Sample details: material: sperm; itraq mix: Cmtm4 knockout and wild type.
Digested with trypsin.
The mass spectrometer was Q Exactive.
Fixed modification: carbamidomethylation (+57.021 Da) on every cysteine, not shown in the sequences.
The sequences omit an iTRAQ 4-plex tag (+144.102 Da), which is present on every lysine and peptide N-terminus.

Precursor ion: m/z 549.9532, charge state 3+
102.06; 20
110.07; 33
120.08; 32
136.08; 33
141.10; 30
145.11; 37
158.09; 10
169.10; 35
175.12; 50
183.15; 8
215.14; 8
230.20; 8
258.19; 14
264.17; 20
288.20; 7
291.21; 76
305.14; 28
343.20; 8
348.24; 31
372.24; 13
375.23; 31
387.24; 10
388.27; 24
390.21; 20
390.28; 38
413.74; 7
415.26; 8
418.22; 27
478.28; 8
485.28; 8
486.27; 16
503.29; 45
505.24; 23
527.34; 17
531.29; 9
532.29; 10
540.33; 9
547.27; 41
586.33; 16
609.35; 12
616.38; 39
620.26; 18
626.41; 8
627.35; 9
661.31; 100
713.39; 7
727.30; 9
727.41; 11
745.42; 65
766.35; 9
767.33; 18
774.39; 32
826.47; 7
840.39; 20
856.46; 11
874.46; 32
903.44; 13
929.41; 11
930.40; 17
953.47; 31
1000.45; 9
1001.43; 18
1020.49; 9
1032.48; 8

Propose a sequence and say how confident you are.
CIENLEELQSLR
Chance of being right: 99%

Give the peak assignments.
102.06 imm E, 145.11 whole tag, 158.09 y1-17, 175.12 y1, 288.20 y2, 305.14 b1, 375.23 y3, 418.22 b2, 485.28 y4-18, 486.27 y4-17, 503.29 y4, 547.27 b3, 616.38 y5, 661.31 b4, 727.41 y6-18, 745.42 y6, 774.39 b5, 856.46 y7-18, 874.46 y7, 903.44 b6, 1032.48 b7

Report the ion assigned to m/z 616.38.
m/z 616.38 is identified as y5, representing the last 5 residues (LQSLR), charge 1+.

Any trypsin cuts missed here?
Zero missed sites.

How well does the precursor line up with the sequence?
Computed m/z 549.9546, giving -2.5 ppm error.

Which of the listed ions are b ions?
b1, b2, b3, b4, b5, b6 and b7.